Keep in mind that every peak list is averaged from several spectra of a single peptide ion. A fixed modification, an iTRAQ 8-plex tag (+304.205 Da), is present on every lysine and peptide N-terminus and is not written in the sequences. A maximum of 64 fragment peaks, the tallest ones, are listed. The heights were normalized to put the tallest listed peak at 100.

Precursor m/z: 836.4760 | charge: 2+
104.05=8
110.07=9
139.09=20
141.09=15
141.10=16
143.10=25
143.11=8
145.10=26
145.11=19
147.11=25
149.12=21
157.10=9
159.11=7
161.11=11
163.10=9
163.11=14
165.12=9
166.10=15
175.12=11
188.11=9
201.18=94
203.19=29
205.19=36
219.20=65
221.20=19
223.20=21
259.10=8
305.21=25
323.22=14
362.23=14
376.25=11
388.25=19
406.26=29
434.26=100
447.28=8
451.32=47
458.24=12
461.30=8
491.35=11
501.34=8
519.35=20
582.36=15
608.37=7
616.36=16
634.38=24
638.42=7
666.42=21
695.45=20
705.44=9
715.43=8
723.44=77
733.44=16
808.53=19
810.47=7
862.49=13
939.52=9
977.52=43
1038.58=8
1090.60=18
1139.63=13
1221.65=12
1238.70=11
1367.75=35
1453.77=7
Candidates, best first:
#1 EVTVEDLMK (very strong)
Formula: C59[13C]14H126N16[15N]2O23S
Share of listed intensity explained: 35%
Bond coverage: 8 of 8
Protein: Pyruvate formate-lyase 1-activating enzyme (pflA, P0A9N4)
Location: 50-58
Organism: Escherichia coli
Order taken from the database: none
Identified fragments:
M immonium: 104.05
cleaved tag: 305.21
a1: 406.26
b1: 434.26
y1: 451.32
y2: 582.36
b3-H2O: 616.36
b3: 634.38
y3: 695.45
a4: 705.44
b4-H2O: 715.43
b4: 733.44
y4: 810.47
b5: 862.49
y5: 939.52
b6: 977.52
y6: 1038.58
b7: 1090.60
y7: 1139.63
b8: 1221.65
y8: 1238.70

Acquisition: The sample is from Escherichia coli. The technique used to fragment the peptides was HCD.